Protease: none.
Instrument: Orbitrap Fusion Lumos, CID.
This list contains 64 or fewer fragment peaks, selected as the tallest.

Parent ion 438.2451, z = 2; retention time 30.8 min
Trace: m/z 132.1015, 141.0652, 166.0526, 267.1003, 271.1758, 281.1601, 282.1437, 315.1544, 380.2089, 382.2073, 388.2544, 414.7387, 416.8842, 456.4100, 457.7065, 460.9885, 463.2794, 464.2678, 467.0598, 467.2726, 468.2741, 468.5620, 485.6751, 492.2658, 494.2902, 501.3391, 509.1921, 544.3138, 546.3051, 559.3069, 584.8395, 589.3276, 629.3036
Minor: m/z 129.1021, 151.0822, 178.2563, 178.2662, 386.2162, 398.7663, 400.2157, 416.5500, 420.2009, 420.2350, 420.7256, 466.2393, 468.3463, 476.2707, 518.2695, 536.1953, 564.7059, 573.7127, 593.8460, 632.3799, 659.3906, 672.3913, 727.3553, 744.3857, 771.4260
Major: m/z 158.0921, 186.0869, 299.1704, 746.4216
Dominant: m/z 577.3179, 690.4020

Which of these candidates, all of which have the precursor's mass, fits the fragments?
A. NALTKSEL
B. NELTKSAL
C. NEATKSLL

Best fit: A
The matched b and y ions number 8 for A, 2 for B and 2 for C.

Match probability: 98%
Matched peaks: 132.1015 -> y1 | 158.0921 -> a2 | 186.0869 -> b2 | 271.1758 -> a3 | 281.1601 -> b3-H2O | 282.1437 -> b3-NH3 | 299.1704 -> b3 | 382.2073 -> b4-H2O | 400.2157 -> b4 | 476.2707 -> y4 | 559.3069 -> y5-H2O | 577.3179 -> y5 | 672.3913 -> y6-H2O | 690.4020 -> y6 | 727.3553 -> b7-NH3 | 744.3857 -> b7